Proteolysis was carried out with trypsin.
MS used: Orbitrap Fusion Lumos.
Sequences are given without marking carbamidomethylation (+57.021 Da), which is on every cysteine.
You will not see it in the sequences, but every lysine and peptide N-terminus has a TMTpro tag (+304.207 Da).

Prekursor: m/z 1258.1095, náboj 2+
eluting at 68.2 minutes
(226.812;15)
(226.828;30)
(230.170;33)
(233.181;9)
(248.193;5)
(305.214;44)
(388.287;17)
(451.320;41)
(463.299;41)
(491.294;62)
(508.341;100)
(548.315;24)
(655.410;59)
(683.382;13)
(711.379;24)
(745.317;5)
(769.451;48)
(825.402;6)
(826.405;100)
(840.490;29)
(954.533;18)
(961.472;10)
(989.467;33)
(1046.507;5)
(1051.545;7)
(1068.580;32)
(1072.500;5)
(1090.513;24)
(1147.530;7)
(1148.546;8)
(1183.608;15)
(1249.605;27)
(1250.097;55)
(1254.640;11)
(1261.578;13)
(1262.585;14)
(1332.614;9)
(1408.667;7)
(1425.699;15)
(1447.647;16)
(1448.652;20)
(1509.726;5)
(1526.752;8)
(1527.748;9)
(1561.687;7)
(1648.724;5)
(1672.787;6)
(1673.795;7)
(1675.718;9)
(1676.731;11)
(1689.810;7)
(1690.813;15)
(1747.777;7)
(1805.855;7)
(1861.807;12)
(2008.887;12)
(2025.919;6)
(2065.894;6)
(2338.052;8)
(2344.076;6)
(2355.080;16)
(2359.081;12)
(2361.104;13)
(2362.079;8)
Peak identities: 305.214 = whole tag; 451.320 = y1; 463.299 = a1; 491.294 = b1; 508.341 = y2; 548.315 = b2; 655.410 = y3; 683.382 = a3; 711.379 = b3; 769.451 = y4; 826.405 = b4; 840.490 = y5; 954.533 = y6; 961.472 = a5; 989.467 = b5; 1051.545 = y7-NH3; 1068.580 = y7; 1072.500 = b6-H2O; 1090.513 = b6; 1147.530 = b7; 1183.608 = y8; 1249.605 = prec-NH3^2; 1250.097 = prec-NH3^2 M+1; 1254.640 = y9; 1261.578 = b8; 1262.585 = b8 M+1; 1332.614 = b9; 1408.667 = y11-NH3; 1425.699 = y11; 1447.647 = b10; 1448.652 = b10 M+1; 1509.726 = y12-NH3; 1526.752 = y12; 1527.748 = y12 M+1; 1561.687 = b11; 1672.787 = y13-NH3; 1673.795 = y13-NH3 M+1; 1675.718 = b12; 1676.731 = b12 M+1; 1689.810 = y13; 1690.813 = y13 M+1
Call: WGYDYTGNADNNANFGK
Probability: 99%
Modifications: only the fixed ones | Chemical formula: C100[13C]14H161N25[15N]4O35 | Monoisotopic mass: 2514.2061 Da | Precursor mass error: -0.7 ppm | Bonds covered: 16 of 16 | Order taken from the database: none